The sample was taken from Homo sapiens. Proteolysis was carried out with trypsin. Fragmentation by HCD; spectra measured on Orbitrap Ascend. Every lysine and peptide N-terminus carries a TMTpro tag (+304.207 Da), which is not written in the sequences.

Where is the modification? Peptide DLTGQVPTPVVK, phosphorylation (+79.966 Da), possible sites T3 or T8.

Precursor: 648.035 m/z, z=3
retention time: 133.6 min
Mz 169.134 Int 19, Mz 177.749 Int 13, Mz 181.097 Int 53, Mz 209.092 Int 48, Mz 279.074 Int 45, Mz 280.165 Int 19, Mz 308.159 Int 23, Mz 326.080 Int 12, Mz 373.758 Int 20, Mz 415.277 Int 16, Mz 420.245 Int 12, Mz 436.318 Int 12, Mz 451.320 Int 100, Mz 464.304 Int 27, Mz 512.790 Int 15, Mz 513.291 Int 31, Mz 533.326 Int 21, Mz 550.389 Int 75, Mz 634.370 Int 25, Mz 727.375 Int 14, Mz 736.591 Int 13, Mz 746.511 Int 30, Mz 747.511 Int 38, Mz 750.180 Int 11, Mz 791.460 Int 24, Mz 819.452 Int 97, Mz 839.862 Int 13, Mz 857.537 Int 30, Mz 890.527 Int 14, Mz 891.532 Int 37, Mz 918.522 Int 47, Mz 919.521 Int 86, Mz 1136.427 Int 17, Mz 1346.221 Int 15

The answer is T8, corresponding to DLTGQVPT[+79.9663]PVVK. b3 at 634.370, b5 at 819.452 and b6 at 918.522 can be matched with the modification on T8, but not with it on T3.

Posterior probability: 0.99
Peak identities:
  279.074 internal-PT[+79.9663]
  373.758 y4^2
  415.277 y5-H3PO4^2
  420.245 b1
  451.320 y1
  512.790 y6^2
  533.326 b2
  550.389 y2
  634.370 b3
  746.511 y4
  791.460 a5
  819.452 b5
  890.527 a6
  918.522 b6